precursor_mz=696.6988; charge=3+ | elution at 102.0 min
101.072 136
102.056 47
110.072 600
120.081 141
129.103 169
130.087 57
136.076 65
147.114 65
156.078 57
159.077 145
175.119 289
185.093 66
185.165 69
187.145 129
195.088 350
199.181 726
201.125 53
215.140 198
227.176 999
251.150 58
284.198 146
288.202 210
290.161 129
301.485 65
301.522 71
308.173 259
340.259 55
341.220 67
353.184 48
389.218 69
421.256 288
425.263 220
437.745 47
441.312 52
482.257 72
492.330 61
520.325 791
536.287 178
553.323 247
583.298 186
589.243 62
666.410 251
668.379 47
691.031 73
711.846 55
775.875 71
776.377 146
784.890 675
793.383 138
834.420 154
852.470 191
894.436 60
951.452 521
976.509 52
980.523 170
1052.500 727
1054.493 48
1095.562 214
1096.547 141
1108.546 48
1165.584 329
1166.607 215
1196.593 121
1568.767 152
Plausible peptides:
* HGLLVPSSTTDQE[Carbamidomethyl]LQHIR (prob. 75%)
What each peak is: 227.18: internal-LL, 520.33: b5+, 199.18: internal-LL-CO, 784.89: y13++, 110.07: imm(H), 195.09: b2+, 175.12: y1+, 421.26: b4+, 308.17: b3+, 666.41: y5+, 553.32: y4+, 425.26: y3+, 1095.56: y8+, 288.20: y2+, 852.47: y6+, 536.29: y4-NH3+, 980.52: y7+, 834.42: y14++, 1568.77: y13+, 776.38: y13-NH3++, 284.20: internal-GLL, 101.07: imm(Q), 290.16: b3-H2O+, 1196.59: y9+, 691.03: p-NH3+++, 482.26: y7-NH3++, 775.88: y13-H2O++, 185.09: internal-PS, 589.24: internal-PSSTTD, 492.33: a5+, 251.15: internal-HI, 711.85: b13++, 437.75: b9-H2O++

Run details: Experimental condition: organism: Gallus gallus; fraction: high-pH fraction 7. The protein sample was treated with trypsin for digestion. Peptides were fragmented with HCD and the spectra were recorded on Q Exactive.